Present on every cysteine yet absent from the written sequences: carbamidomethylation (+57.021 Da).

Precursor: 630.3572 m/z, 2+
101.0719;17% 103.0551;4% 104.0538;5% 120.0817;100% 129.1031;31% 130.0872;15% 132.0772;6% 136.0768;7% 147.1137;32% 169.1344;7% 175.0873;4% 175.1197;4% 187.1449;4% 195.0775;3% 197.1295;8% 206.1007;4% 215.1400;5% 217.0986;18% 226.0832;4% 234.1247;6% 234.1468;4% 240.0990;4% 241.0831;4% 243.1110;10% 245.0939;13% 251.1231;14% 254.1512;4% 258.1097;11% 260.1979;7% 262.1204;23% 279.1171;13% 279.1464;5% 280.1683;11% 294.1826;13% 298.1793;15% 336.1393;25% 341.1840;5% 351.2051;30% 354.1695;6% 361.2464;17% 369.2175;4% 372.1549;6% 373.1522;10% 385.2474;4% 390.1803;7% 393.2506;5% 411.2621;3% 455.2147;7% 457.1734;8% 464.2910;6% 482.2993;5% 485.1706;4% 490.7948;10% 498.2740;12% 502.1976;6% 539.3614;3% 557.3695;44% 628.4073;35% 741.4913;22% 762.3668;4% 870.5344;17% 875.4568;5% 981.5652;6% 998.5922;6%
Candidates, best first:
#1 FNQEIAPVTIK [very high]
Formula: C58H94N14O17
Precursor mass error: +6.1 ppm
Matched intensity: 68%
Cleavages seen: 8 of 10
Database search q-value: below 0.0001
Protein: Acetyl-CoA acetyltransferase (ERG10, A0A1D8PH52)
Protein's organism: Candida albicans
Peak labels: 147.1137 y1 | 260.1979 y2 | 361.2464 y3 | 557.3695 y5 | 628.4073 y6 | 741.4913 y7 | 870.5344 y8 | 998.5922 y9 | 262.1204 b2 | 390.1803 b3 | 129.1031 y1-H2O | 130.0872 y1-NH3 | 539.3614 y5-H2O | 981.5652 y9-NH3 | 490.7948 y9-H2O++ | 245.0939 b2-NH3 | 373.1522 b3-NH3 | 502.1976 b4-NH3 | 234.1247 a2 | 169.1344 int PV-CO | 187.1449 int TI-CO | 197.1295 int PV | 215.1400 int TI | 240.0990 int QE-H2O | 243.1110 int NQ | 258.1097 int QE | 280.1683 int PVT-H2O | 298.1793 int PVT | 369.2175 int APVT | 372.1549 int NQE | 411.2621 int PVTI | 101.0719 immonium Q | 120.0817 immonium F

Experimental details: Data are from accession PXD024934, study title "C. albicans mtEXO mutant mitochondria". organism=Candida albicans. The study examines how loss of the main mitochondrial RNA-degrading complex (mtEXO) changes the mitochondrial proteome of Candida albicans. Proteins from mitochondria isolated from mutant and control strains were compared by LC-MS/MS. Sample details: material: isolated mitochondria; extract: FASP trypsin digest. Protein cleavage by trypsin. Spectra were recorded on LTQ Orbitrap Elite using HCD fragmentation.